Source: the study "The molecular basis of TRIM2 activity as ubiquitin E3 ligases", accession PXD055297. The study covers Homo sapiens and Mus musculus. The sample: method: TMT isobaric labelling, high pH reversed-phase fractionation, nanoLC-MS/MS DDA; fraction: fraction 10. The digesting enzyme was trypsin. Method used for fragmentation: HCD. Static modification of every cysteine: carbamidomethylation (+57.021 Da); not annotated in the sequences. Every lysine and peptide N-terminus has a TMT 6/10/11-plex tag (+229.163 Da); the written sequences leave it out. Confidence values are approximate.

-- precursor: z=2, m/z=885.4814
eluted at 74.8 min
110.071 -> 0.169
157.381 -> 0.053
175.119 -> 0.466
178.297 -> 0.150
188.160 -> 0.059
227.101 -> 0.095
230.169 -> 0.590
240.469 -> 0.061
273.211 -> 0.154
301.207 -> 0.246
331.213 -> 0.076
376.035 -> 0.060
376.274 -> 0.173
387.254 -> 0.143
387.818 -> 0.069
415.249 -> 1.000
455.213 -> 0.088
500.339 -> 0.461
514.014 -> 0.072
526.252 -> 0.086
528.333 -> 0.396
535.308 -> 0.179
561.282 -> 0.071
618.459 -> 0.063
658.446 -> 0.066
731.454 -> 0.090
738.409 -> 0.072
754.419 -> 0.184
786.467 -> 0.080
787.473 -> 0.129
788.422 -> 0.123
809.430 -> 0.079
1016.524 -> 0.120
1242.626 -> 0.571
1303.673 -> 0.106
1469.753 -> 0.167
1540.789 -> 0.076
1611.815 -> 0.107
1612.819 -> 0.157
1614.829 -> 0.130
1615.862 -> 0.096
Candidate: ANIPEVEAVLNTDR
Assignment confidence: 90%
Modified residues: only the fixed ones | Elemental formula: C73[13C]4H129N20[15N]O26 | Calculated mass: 1768.9522 Da | Precursor mass error: -2.2 ppm | Bonds covered: 6 of 13 | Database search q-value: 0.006 | Observed mass: 1768.948 Da | Stretches of unproven order: P4-E5, V6-E7, A8-D13
Fragment annotation:
175.119  y1
227.101  internal-PE
230.169  cleaved tag
273.211  a1
301.207  b1
387.254  a2
415.249  b2
455.213  internal-PEVE
500.339  a3
526.252  internal-PEVEA
528.333  b3
754.419  b5
788.422  y7
1016.524  y9
1242.626  y11
1469.753  y13